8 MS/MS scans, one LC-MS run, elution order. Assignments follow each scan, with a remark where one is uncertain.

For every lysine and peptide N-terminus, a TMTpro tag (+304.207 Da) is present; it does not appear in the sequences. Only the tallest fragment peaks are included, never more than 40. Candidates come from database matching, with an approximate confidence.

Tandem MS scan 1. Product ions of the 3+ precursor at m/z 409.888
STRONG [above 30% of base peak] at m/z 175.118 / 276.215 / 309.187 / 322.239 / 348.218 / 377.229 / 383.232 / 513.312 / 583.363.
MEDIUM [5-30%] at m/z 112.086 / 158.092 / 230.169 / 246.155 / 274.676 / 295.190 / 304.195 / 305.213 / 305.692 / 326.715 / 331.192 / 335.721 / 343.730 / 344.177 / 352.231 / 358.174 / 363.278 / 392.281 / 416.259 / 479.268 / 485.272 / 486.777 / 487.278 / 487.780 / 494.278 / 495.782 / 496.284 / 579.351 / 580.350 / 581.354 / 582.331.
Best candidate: SRS(ph)PGLAR [fairly high, 90%]
Modifications: phosphorylation on S3
Measured neutral mass: 1226.642 Da
Peak identities: 175.118: y1, 246.155: y2, 416.259: y4, 513.312: y5, 274.676: b2 2+, 358.174: b3 2+, 158.092: y1-NH3, 496.284: y5-NH3, 582.331: y6-H3PO4, 309.187: b3-H3PO4 2+, 377.229: p-H3PO4 3+, 112.086: immonium R-NH3, 305.213: tag ion

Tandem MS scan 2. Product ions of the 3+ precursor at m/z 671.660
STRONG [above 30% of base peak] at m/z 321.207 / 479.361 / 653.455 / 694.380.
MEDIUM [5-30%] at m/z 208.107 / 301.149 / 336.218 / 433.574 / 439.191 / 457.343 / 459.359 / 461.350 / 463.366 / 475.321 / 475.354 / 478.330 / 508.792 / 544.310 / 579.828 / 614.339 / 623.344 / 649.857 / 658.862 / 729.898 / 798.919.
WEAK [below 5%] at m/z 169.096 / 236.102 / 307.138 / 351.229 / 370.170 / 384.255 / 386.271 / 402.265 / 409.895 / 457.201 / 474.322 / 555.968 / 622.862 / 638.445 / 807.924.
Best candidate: RPAASSAAAASAAASS(ph)PAGG [fairly high, 85%] / RPAASSAAAASAAAS(ph)SPAGG [very low, 5%]
Modifications: phosphorylation on S16
Measured neutral mass: 2011.958 Da
Peak identities under the best match: 301.149: y4, 508.792: b8 2+, 544.310: b9 2+, 579.828: b10 2+, 623.344: b11 2+, 658.862: b12 2+, 694.380: b13 2+, 729.898: b14 2+, 370.170: y5-H3PO4, 457.201: y6-H3PO4, 614.339: b11-H2O 2+, 649.857: b12-H2O 2+, 807.924: b16-H3PO4 2+

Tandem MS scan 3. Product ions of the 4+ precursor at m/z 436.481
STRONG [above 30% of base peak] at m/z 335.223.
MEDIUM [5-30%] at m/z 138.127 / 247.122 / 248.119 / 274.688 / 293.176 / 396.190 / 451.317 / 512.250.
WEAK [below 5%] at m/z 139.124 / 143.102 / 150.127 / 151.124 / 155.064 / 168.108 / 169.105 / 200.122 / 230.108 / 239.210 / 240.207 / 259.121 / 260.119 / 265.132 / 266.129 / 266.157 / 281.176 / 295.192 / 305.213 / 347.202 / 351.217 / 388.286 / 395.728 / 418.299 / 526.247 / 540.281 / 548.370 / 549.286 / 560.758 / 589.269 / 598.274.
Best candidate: YRS(ph)PYSGPK [high, 98%]
Modifications: phosphorylation on S3
Measured neutral mass: 1741.895 Da
Peak identities: 451.317: y1, 548.370: y2, 274.688: y2 2+, 396.190: b3 2+, 526.247: b5 2+, 598.274: b7 2+, 347.202: b3-H3PO4 2+, 395.728: b4-H3PO4 2+, 560.758: b6-H2O 2+, 549.286: b7-H3PO4 2+, 589.269: b7-H2O 2+, 305.213: tag ion

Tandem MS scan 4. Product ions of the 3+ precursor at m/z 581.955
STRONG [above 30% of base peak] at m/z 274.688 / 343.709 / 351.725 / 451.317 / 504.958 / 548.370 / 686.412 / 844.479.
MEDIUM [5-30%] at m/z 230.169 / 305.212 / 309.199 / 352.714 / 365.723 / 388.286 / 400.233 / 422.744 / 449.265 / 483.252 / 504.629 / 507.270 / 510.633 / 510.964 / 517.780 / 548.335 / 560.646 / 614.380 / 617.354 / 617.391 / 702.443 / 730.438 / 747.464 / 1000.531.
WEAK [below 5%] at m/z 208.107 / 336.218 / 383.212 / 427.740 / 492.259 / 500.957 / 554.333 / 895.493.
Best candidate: GSVS(ph)LNSS(ph)PK [fairly high, 95%]
Modifications: phosphorylation on S4 and phosphorylation on S8
Measured neutral mass: 1742.843 Da
Peak identities: 451.317: y1, 548.370: y2, 274.688: y2 2+, 449.265: b2, 548.335: b3, 617.391: y3-H3PO4, 309.199: y3-H3PO4 2+, 352.714: y4-H3PO4 2+, 617.354: b4-H3PO4, 730.438: b5-H3PO4, 844.479: b6-H3PO4, 305.212: tag ion

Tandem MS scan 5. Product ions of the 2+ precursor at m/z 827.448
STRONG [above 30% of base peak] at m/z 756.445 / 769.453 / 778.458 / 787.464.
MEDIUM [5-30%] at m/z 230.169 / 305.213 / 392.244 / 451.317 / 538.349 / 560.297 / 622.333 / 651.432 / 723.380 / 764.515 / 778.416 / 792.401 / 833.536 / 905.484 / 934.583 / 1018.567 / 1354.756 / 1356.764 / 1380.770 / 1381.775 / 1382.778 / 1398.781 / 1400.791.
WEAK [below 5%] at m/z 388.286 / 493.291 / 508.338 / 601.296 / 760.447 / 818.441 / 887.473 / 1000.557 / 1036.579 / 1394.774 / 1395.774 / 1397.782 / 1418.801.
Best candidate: STETS(ph)IISK [high, 99%]
Modifications: phosphorylation on S5
Measured neutral mass: 1652.881 Da
Peak identities: 451.317: y1, 538.349: y2, 651.432: y3, 764.515: y4, 392.244: b1, 493.291: b2, 622.333: b3, 723.380: b4, 833.536: y5-H3PO4, 934.583: y6-H3PO4, 792.401: b5-H3PO4, 905.484: b6-H3PO4, 1018.567: b7-H3PO4, 778.458: p-H3PO4 2+, 818.441: p-H2O 2+, 305.213: tag ion

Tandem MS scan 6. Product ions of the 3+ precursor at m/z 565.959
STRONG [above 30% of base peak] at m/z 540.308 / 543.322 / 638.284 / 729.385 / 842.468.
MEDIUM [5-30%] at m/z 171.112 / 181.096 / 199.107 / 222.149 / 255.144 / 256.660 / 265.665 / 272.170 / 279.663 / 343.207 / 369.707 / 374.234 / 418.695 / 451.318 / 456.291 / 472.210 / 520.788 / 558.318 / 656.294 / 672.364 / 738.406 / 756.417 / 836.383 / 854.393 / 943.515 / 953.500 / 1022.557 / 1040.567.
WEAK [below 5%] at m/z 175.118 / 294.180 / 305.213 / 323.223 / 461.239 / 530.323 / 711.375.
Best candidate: S(ph)PSPTLGESLAPR [high, 99%]
Modifications: phosphorylation on S1
Measured neutral mass: 1694.855 Da
Peak identities: 175.118: y1, 272.170: y2, 343.207: y3, 456.291: y4, 543.322: y5, 672.364: y6, 729.385: y7, 842.468: y8, 943.515: y9, 1040.567: y10, 520.788: y10 2+, 472.210: b1, 656.294: b3, 854.393: b5, 255.144: y2-NH3, 711.375: y7-H2O, 1022.557: y10-H2O, 558.318: b3-H3PO4, 638.284: b3-H2O, 756.417: b5-H3PO4, 836.383: b5-H2O, 171.112: int LG, 181.096: int PT-H2O, 199.107: int PT, 305.213: tag ion

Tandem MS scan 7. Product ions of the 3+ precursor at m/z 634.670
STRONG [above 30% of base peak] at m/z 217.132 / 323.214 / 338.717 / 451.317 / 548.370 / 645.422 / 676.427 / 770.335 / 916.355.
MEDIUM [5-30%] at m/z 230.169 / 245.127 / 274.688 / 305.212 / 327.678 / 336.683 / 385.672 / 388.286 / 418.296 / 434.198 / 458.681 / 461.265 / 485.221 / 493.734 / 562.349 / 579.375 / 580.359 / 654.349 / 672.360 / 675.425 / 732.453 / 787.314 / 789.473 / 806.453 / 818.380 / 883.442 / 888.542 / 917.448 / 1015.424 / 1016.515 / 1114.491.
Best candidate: SS(ph)PNPFVGSPPK [medium, 80%] / S(ph)SPNPFVGSPPK [very low, 15%]
Measured neutral mass: 1900.988 Da
Peak identities under the best match: 451.317: y1, 548.370: y2, 274.688: y2 2+, 645.422: y3, 323.214: y3 2+, 732.453: y4, 789.473: y5, 888.542: y6, 770.335: b4, 461.265: b2-H3PO4, 672.360: b4-H3PO4, 217.132: int PF-CO, 245.127: int PF, 305.212: tag ion

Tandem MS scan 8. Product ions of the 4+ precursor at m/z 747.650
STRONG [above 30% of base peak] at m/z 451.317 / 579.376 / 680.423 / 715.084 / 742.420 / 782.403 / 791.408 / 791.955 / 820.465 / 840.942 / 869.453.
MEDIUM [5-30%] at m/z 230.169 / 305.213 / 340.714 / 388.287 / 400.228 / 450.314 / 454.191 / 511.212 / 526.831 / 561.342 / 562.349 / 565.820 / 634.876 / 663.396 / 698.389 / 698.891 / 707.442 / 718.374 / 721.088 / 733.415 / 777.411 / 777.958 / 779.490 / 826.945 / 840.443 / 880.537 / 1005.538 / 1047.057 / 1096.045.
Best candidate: SKLDS(ph)FSQVGPGSETVTQK [fairly high, 90%] / S(ph)KLDSFSQVGPGSETVTQK [very low, 5%]
Modifications: phosphorylation on S5
Measured neutral mass: 2986.571 Da
Peak identities under the best match: 451.317: y1, 579.376: y2, 680.423: y3, 340.714: y3 2+, 779.490: y4, 880.537: y5, 526.831: b4 2+, 791.408: b8 2+, 840.942: b9 2+, 869.453: b10 2+, 562.349: y2-NH3, 663.396: y3-NH3, 561.342: b5-H3PO4 2+, 634.876: b6-H3PO4 2+, 718.374: b7-H2O 2+, 742.420: b8-H3PO4 2+, 782.403: b8-H2O 2+, 791.955: b9-H3PO4 2+, 820.465: b10-H3PO4 2+, 1005.538: b14-H3PO4 2+, 1096.045: b15-H2O 2+, 305.213: tag ion

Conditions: Experimental condition: fraction: 5. Proteolysis was carried out with trypsin. Spectra were acquired by HCD fragmentation.